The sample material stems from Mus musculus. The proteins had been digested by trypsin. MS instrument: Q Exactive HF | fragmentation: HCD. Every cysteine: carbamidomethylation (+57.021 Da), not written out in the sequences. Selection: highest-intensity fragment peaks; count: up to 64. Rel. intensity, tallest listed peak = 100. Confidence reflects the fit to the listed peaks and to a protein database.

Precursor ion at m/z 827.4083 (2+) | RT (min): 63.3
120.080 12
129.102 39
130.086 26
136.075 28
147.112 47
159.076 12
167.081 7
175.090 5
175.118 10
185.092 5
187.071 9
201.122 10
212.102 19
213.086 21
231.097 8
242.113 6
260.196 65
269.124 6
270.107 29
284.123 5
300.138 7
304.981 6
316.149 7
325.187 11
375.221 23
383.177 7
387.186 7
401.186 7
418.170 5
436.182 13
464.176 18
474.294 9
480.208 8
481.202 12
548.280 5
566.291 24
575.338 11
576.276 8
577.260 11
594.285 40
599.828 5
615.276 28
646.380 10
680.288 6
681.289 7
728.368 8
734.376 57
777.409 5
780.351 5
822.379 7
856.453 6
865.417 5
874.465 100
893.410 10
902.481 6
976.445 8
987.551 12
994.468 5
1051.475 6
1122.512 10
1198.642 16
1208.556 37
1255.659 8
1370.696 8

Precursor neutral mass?
1652.802 Da, calculated as (m/z − 1.00728) × 2.

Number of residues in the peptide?
It contains 16 residues.

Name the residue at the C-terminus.
That is lysine (K).

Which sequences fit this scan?
1) DAPN[Deamidated]GPNLPMATVDIK: confident, 99%

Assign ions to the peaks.
| m/z | ion |
|---|---|
| 129.10 | y1-H2O |
| 130.09 | y1-NH3 |
| 147.11 | y1 |
| 159.08 | a2 |
| 185.09 | int PN[Deamidated]-CO |
| 187.07 | b2 |
| 201.12 | int TV |
| 212.10 | int PN |
| 213.09 | int PN[Deamidated] |
| 260.20 | y2 |
| 269.12 | int GPN |
| 270.11 | int PN[Deamidated]G |
| 284.12 | b3 |
| 300.14 | int PMA |
| 316.15 | int TVD |
| 325.19 | int PNL |
| 375.22 | y3 |
| 387.19 | int ATVD |
| 401.19 | int PMAT |
| 474.29 | y4 |
| 481.20 | int PN[Deamidated]GPN |
| 575.34 | y5 |
| 594.29 | int PN[Deamidated]GPNL |
| 599.83 | y11^2 |
| 615.28 | int PMATVD |
| 646.38 | y6 |
| 734.38 | y14^2 |
| 777.41 | y7 |
| 780.35 | b8 |
| 856.45 | y8-H2O |
| 874.47 | y8 |
| 987.55 | y9 |
| 1198.64 | y11 |
| 1255.66 | y12 |
| 1370.70 | y13 |

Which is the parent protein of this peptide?
Actin nucleation-promoting factor WASL (Wasl, Q91YD9), residues 147 to 162.

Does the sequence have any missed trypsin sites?
No missed sites.

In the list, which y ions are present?
y1, y2, y3, y4, y5, y6, y7, y8, y9, y11, y12, y13 and y14.